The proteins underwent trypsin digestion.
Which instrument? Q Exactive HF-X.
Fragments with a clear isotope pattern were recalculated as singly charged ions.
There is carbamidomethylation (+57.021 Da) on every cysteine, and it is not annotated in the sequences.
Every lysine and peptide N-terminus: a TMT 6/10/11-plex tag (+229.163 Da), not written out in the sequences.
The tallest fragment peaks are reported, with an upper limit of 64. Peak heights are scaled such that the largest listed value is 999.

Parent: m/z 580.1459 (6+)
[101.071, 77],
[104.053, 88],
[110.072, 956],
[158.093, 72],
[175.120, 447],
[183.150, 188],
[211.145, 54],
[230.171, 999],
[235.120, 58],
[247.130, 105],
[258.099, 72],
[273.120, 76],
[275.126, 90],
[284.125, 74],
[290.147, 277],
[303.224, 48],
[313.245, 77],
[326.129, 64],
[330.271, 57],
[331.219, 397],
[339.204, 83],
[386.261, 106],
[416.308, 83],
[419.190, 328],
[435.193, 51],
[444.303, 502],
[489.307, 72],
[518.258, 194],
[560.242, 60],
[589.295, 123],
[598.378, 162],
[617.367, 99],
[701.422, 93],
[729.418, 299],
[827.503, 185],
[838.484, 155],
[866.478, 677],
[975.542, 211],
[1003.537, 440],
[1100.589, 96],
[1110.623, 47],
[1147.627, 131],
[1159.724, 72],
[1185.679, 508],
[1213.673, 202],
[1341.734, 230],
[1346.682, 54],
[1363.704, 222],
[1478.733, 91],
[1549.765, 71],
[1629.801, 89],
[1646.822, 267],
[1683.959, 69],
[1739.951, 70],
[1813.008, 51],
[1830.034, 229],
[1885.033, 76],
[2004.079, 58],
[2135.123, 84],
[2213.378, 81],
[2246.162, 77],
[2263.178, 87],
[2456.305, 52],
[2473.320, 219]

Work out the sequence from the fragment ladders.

For the precursor at m/z 580.1459 in charge state 6+, the neutral mass is 3474.832 Da.

The y series is read from the C-terminus and starts from water plus a proton (19.018):
y1 175.120: +156.102 = R
y2 290.147: +115.027 = D
y3 419.190: +129.043 = E
y4 518.258: +99.068 = V
y5 589.295: +71.037 = A
y? 1147.627: +558.332 = a stretch that the mass alone does not identify
y? 1363.704: +216.077 = a gap that may be D + T, or E + S (this step gives no order)
y? 1478.733: +115.029 = D
y? 1549.765: +71.032 = A
y? 1646.822: +97.057 = P
y? 2004.079: +357.257 = K(+229.16)
y? 2135.123: +131.044 = M
y? 2263.178: +128.055 = Q
y? 2473.320: +210.142 = a gap that may be L/I + P (this step gives no order)
Delta mass, final y ion to intact peptide (MH+): 1002.52 = a stretch that the mass alone does not identify

b ions: N-terminus first, starting mass one proton (1.007):
b1 331.219: +330.212 = T with the terminal +229.16
b2 444.303: +113.084 = L/I
b4 598.378: +154.075 = a gap that may be G + P (this step gives no order)
b5 729.418: +131.040 = M
b6 866.478: +137.060 = H
b7 1003.537: +137.059 = H
b8 1100.589: +97.052 = P
b9 1213.673: +113.084 = L/I
b10 1341.734: +128.061 = Q
b12 1830.034: +488.300 = a gap that may be K(+229.16) + M (this step gives no order)

Putting the steps together: TL<154.075>MHHPLQMKPAD<216.077><558.332>AVEDR. This is not a full sequence. Leu and Ile weigh the same, so both are written L.

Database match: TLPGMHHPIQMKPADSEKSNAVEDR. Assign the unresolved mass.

154.075 = PG (calculated 154.074)
216.077 = SE (calculated 216.075)
558.332 = K(tmt)SN (calculated 558.333)
The peptide's calculated mass is 3474.832 Da.

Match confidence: firm, 99%
Matched peaks: 175.120 y1 +R | 290.147 y2 +D | 419.190 y3 +E | 518.258 y4 +V | 589.295 y5 +A | 1147.627 y8 +KSN | 1363.704 y10 +SE | 1478.733 y11 +D | 1549.765 y12 +A | 1646.822 y13 +P | 2004.079 y14 +K | 2135.123 y15 +M | 2263.178 y16 +Q | 2473.320 y18 +PI | 331.219 b1 +T | 444.303 b2 +L | 598.378 b4 +PG | 729.418 b5 +M | 866.478 b6 +H | 1003.537 b7 +H | 1100.589 b8 +P | 1213.673 b9 +I | 1341.734 b10 +Q | 1830.034 b12 +MK | 158.093 y1-NH3 | 273.120 y2-NH3 | 1346.682 y10-NH3 | 1629.801 y13-NH3 | 2246.162 y16-NH3 | 2456.305 y18-NH3 | 1813.008 b12-NH3 | 303.224 a1 | 416.308 a2 | 701.422 a5 | 838.484 a6 | 975.542 a7 | 1185.679 a9 | 183.150 int(LP-CO) | 211.145 int(LP) | 235.120 int(HP) | 247.130 int(HH-CO) | 275.126 int(HH) | 284.125 int(PAD) | 326.129 int(GMH) | 339.204 int(PIQ) | 489.307 int(MK) | 560.242 int(PGMHH) | 617.367 int(QMK) | 827.503 int(PIQMK) | 101.071 imm Q | 104.053 imm M | 110.072 imm H | 230.171 cleaved tag